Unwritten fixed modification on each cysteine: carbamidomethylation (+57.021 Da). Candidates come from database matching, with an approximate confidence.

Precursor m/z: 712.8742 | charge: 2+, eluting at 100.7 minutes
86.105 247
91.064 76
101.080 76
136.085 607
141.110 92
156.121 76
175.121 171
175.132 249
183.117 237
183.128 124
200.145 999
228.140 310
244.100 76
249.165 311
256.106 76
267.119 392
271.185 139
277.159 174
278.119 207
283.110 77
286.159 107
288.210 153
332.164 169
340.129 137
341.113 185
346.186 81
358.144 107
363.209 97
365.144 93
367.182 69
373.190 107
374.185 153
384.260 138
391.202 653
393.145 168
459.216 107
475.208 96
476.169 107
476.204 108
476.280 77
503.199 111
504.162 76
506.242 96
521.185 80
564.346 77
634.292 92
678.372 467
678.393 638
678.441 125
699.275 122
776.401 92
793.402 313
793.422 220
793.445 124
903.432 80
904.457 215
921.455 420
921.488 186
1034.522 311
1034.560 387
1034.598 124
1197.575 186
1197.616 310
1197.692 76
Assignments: y1 +R 175.121 | y2 +L 288.210 | y4 +YI 564.346 | y6 +GG 678.393 | y7 +D 793.422 | y8 +Q 921.488 | y9 +L 1034.560 | y10 +Y 1197.616 | b2 +NL 228.140 | b3 +Y 391.202 | y2-17 271.185 | y3-17 384.260 | y7-17 776.401 | y8-18 903.432 | y8-17 904.457 | b3-18 373.190 | b3-17 374.185 | a2 200.145 | a3 363.209 | int. LY-28 249.165 | int. LY 277.159 | int. GGY 278.119 | int. QDGG 358.144 | int. DGGY 393.145
Putative IDs:
1. NLYLQDGGYILR | 99%
Mods: none
Theoretical neutral mass: 1423.7460 Da
Precursor mass error: -8.5 ppm
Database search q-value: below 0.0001

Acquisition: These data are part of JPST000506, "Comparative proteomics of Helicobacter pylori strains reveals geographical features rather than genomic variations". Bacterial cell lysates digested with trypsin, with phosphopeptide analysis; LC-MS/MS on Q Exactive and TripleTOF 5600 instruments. Digest: trypsin.